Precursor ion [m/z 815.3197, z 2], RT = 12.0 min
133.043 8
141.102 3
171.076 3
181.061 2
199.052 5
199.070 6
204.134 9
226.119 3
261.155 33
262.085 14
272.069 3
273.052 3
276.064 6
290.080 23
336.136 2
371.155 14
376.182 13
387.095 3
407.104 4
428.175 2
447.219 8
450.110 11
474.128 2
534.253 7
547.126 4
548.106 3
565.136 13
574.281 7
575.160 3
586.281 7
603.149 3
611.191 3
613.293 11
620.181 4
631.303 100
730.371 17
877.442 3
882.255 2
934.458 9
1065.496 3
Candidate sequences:
- C(cam)EC(cam)DMGFVPSADGK(cam), probability 0.70
- anything else, probability 0.30
Neutral mass: 1628.625 Da
Assignments: 204.13 -> y1 | 261.16 -> y2 | 376.18 -> y3 | 447.22 -> y4 | 534.25 -> y5 | 631.30 -> y6 | 730.37 -> y7 | 877.44 -> y8 | 934.46 -> y9 | 1065.50 -> y10 | 290.08 -> b2 | 450.11 -> b3 | 565.14 -> b4 | 613.29 -> y6-H2O | 272.07 -> b2-H2O | 547.13 -> b4-H2O | 882.26 -> b7-H2O | 133.04 -> a1 | 262.09 -> a2 | 276.06 -> internal C(cam)D | 336.14 -> internal MGF | 371.16 -> internal PSAD | 407.10 -> internal C(cam)DM | 428.18 -> internal PSADG

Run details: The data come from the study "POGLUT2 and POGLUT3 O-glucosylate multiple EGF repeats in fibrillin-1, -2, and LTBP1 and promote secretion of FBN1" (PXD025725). The sample originates from Homo sapiens. Conditions of this sample: strain: HEK293T; material: recombinant protein purified from conditioned medium; genotype: wild type; protein: FBN1 N-terminal fragment. The digesting enzyme was trypsin. The peptide ions were fragmented by HCD; the mass spectrometer was Q Exactive.